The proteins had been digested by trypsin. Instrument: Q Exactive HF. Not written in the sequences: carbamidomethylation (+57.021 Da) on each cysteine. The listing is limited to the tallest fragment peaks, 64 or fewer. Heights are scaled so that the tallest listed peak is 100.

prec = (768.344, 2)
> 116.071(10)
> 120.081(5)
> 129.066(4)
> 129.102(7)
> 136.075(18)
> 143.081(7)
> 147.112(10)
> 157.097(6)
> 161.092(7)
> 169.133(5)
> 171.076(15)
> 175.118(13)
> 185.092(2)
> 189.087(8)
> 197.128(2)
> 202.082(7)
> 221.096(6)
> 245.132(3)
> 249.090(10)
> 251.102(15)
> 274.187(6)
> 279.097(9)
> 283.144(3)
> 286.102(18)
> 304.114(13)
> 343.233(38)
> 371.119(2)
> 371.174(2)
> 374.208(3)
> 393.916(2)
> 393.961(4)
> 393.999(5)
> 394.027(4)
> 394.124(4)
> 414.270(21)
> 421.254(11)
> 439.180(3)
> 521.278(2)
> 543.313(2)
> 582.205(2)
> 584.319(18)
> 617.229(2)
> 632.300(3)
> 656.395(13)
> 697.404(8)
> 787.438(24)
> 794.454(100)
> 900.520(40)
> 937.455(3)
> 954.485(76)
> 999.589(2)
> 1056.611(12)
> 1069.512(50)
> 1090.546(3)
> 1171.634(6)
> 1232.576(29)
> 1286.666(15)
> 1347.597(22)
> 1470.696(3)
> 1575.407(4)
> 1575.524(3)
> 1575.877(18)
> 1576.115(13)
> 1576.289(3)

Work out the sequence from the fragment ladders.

Precursor m/z 768.344, charge 2+, neutral mass 1534.673 Da.

For the y series, read from the C-terminus and start from water plus a proton (19.018):
y1 175.118: +156.100 = R
y2 274.187: +99.069 = V
y3 421.254: +147.067 = F
y4 584.319: +163.065 = Y
y5 697.404: +113.085 = L/I
y6 794.454: +97.050 = P
y7 954.485: +160.031 = C(+57.02)
y8 1069.512: +115.027 = D
y9 1232.576: +163.064 = Y
y10 1347.597: +115.021 = D
From the final y ion to the full peptide (MH+): 188.08 = perhaps S + T (order unknown)

Reading the b ions from the N-terminus, with a proton (1.007) as the start:
b2 189.087: +188.080 = perhaps G + M, or S + T (order unknown)
b3 304.114: +115.027 = D
b5 582.205: +278.091 = perhaps D + Y, or F + M, or M + M(+15.99) (order unknown)

These singly charged ions give only part of the sequence: (188.080 Da)DYDCPLYFVR. L stands for leucine or isoleucine, which have the same mass.

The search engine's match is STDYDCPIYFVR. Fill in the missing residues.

188.080: ST, 188.080 by calculation
The peptide's calculated mass is 1534.676 Da.

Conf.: very strong
Peak assignments: 175.118 [y1]; 274.187 [y2]; 421.254 [y3]; 584.319 [y4]; 697.404 [y5]; 794.454 [y6]; 954.485 [y7]; 1069.512 [y8]; 1232.576 [y9]; 1347.597 [y10]; 189.087 [b2]; 304.114 [b3]; 582.205 [b5]; 937.455 [y7-NH3]; 171.076 [b2-H2O]; 286.102 [b3-H2O]; 161.092 [a2]; 251.102 [int(DY-CO)]; 279.097 [int(DY)]; 371.174 [int(CPI)]; 374.208 [int(PIY)]; 394.124 [int(DYD)]; 521.278 [int(PIYF)]; 120.081 [F immonium]; 136.075 [Y immonium]
Likely interfering peptide: M[+15.9949]TDDGVLMLEAPVK, 2+, precursor 767.88. Ions: 147.112 [y1]; 249.090 [b2]; 343.233 [y3]; 414.270 [y4]; 543.313 [y5]; 656.395 [y6]; 787.438 [y7]; 900.520 [y8]; 999.589 [y9]; 1056.611 [y10]; 1171.634 [y11]; 1286.666 [y12]